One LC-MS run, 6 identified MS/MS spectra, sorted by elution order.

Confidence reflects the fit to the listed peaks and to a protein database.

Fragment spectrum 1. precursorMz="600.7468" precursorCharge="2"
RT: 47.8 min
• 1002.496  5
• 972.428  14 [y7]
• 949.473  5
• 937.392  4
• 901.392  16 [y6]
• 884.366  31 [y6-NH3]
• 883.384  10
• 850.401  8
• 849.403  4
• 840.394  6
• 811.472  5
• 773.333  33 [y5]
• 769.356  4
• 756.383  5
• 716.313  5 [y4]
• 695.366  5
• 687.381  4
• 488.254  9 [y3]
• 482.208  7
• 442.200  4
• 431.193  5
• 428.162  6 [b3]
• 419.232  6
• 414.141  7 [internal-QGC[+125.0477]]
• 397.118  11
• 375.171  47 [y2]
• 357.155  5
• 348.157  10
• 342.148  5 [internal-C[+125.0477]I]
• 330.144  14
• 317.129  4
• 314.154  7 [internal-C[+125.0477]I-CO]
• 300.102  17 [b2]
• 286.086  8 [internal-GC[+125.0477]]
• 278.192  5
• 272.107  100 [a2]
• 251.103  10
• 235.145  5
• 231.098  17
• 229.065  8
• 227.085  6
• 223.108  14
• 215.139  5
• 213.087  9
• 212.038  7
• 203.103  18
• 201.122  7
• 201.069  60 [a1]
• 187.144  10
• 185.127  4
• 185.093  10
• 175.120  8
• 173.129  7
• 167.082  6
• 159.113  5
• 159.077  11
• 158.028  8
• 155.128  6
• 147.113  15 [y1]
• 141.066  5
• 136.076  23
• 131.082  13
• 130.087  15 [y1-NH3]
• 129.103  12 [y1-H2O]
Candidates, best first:
* C[+125.0477]AQGC[+125.0477]IC[+125.0477]K 90%
Observed mass: 1199.479 Da

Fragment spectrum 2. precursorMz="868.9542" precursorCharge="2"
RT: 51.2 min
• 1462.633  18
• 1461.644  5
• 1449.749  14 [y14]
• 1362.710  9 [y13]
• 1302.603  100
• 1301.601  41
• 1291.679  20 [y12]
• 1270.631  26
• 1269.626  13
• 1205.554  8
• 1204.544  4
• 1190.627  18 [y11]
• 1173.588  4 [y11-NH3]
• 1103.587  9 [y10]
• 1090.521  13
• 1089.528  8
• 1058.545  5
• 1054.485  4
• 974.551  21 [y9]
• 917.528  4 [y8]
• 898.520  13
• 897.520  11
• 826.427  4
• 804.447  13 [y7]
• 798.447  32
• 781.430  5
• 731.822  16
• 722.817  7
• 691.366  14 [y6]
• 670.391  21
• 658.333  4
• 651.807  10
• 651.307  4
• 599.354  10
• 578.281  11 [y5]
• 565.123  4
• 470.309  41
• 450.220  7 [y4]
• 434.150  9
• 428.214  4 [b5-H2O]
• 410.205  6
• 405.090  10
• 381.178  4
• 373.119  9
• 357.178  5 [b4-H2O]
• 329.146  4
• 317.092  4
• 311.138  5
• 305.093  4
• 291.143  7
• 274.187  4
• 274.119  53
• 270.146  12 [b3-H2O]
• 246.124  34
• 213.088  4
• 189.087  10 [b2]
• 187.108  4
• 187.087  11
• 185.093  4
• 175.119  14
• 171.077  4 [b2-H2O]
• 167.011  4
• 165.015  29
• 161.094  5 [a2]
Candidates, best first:
* TSVSATSEGLLLQDTSK 99%
Modified residues: none
Precursor mass error: +5.7 ppm
Cleavages seen: 12 of 16
Observed mass: 1735.894 Da

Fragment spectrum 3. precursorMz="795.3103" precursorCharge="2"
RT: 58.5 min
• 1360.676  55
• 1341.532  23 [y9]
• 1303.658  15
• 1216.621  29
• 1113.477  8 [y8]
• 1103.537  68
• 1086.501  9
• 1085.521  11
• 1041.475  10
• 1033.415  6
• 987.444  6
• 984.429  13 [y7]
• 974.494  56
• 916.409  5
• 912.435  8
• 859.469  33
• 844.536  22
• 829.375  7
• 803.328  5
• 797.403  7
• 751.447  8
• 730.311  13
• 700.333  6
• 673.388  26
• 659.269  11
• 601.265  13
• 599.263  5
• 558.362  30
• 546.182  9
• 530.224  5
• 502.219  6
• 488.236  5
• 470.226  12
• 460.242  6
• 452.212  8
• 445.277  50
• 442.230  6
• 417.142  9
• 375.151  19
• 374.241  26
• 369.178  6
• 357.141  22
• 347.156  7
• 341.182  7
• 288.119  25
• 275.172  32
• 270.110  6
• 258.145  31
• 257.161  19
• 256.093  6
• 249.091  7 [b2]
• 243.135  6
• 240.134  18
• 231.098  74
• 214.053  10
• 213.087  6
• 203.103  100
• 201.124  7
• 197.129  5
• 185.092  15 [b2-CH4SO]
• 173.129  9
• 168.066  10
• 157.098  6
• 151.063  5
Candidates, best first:
* TM[+15.9949]C[+125.0477]EC[+125.0477]MSSYLR 90%
Observed mass: 1588.606 Da
Likely interfering peptide: TEGSLEDWDIAVQK/2 at m/z 795.89, with b2 231.098, y2 275.172, b3 288.119, y3 374.241, b4 375.151, y4 445.277, b5 488.236, y5 558.362, y6 673.388, y7 859.469, y8 974.494, b9 1033.415, y9 1103.537, y10 1216.621, y11 1303.658, y12 1360.676

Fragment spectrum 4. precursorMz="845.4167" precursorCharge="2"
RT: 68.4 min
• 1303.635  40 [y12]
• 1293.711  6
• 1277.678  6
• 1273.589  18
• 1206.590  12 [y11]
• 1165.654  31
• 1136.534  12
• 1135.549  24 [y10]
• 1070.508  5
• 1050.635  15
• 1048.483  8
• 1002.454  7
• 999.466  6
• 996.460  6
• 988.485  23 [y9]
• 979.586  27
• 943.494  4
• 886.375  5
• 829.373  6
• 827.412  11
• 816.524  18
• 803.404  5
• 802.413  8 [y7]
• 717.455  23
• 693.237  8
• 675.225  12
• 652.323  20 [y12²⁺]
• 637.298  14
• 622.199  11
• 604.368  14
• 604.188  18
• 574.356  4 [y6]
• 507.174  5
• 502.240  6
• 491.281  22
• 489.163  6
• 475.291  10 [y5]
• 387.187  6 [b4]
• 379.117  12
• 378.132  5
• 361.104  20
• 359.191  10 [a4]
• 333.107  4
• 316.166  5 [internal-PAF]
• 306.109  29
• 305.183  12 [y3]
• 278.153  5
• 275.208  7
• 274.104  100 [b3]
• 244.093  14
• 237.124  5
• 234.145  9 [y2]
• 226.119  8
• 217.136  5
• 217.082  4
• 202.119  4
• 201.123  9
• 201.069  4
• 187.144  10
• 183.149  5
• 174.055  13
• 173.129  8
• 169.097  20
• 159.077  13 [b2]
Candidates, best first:
* TGDLPAFGEC[+125.0477]VGIASK 90%
Observed mass: 1688.819 Da

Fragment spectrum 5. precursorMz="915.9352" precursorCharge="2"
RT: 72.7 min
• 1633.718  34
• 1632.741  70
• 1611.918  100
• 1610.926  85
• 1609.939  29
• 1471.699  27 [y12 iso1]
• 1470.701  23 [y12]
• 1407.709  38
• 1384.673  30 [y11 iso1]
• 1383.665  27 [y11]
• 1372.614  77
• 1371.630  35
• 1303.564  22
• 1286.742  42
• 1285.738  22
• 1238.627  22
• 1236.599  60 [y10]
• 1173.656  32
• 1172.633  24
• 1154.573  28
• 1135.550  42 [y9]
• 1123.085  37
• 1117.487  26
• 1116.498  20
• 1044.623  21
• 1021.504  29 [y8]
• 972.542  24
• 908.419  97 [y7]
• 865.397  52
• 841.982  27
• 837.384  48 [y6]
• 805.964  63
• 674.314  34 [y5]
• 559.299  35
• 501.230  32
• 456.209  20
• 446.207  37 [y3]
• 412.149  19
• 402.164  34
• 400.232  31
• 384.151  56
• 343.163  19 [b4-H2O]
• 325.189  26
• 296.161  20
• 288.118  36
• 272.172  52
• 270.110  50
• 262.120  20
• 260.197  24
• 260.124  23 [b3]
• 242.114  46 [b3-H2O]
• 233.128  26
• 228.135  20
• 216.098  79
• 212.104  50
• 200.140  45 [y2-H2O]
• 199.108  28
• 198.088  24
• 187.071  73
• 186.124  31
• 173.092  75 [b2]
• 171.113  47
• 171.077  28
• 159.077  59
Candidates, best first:
* TASTSFTNIAYDLC[+125.0477]AK 90%
Observed mass: 1829.856 Da
Likely interfering peptide: DATNVGDEGGFAPNILENKEGLELLK/3 at m/z 915.13, with b2 187.071, y2 260.197, b3 288.118, b4 402.164, b5 501.230, y11 1285.738

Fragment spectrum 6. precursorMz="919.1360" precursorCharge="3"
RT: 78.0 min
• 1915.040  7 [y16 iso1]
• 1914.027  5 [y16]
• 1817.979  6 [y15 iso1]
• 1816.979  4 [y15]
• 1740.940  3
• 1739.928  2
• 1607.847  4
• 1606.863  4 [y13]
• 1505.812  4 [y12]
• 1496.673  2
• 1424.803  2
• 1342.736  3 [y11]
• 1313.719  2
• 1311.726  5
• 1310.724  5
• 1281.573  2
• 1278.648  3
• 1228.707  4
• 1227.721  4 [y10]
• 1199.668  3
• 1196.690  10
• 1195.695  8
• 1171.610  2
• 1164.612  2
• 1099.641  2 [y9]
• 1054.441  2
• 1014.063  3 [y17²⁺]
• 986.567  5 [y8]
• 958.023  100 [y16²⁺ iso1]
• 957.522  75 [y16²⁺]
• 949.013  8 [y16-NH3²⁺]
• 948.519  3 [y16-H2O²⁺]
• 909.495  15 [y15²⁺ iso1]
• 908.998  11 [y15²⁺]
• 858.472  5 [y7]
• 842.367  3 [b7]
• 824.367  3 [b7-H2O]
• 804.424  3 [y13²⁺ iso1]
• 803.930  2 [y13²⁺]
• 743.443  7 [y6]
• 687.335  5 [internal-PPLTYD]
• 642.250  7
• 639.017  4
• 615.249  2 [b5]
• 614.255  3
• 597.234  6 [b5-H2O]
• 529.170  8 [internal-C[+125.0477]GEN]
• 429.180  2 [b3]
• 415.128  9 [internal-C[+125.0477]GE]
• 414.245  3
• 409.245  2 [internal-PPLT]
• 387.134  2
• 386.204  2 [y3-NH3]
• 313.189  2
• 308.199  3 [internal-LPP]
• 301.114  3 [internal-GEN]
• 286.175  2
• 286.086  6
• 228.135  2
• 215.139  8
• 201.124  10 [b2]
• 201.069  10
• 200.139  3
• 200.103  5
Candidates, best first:
* TVC[+125.0477]GENLPPLTYDQLKDLNLLDR 90%
Observed mass: 2754.386 Da

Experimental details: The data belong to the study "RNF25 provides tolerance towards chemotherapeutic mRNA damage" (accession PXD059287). The sample is from Homo sapiens. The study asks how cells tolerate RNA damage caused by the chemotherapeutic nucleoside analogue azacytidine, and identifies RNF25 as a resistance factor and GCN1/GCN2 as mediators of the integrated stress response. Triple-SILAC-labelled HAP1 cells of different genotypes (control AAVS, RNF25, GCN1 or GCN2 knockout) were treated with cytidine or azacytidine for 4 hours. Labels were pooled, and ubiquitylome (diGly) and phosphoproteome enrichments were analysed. Recorded for this sample: strain: HAP1; material: cells; dose: 5 µM; time: 4 hours; extract: diGly (ubiquitin remnant) peptide enrichment. The peptides come from proteins digested with trypsin. Data were collected with HCD fragmentation on Q Exactive Plus.